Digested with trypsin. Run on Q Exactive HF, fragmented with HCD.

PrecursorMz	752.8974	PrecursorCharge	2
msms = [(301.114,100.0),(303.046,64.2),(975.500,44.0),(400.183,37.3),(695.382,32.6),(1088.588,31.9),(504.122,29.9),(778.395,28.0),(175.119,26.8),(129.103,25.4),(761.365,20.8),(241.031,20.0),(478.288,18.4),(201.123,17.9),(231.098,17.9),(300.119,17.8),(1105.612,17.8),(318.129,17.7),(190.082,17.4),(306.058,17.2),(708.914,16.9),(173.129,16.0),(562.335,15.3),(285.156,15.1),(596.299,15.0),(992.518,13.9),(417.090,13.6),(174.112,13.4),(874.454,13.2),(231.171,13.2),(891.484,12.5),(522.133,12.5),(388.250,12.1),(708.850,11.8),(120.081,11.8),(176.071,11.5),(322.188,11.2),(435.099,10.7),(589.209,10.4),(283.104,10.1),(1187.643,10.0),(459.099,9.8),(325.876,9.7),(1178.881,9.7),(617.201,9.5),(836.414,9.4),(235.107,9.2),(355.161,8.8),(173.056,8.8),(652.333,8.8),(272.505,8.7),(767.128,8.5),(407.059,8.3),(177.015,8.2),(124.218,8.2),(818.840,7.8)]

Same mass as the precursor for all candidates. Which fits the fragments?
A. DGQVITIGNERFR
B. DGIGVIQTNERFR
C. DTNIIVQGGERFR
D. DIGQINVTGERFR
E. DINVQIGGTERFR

Candidate A, DGQVITIGNERFR. Matched b and y fragment ions: 10 for A, 5 for B, 4 for C, 4 for D and 4 for E.

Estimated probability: 0.99
Annotation: 175.119 -> y1, 322.188 -> y2, 478.288 -> y3, 778.395 -> y6, 891.484 -> y7, 1105.612 -> y9, 695.382 -> y12^2, 173.056 -> b2, 301.114 -> b3, 400.183 -> b4, 761.365 -> y6-NH3, 874.454 -> y7-NH3, 975.500 -> y8-NH3, 1088.588 -> y9-NH3, 1187.643 -> y10-NH3, 283.104 -> b3-H2O, 596.299 -> b6-H2O, 285.156 -> int(GQV), 120.081 -> imm. F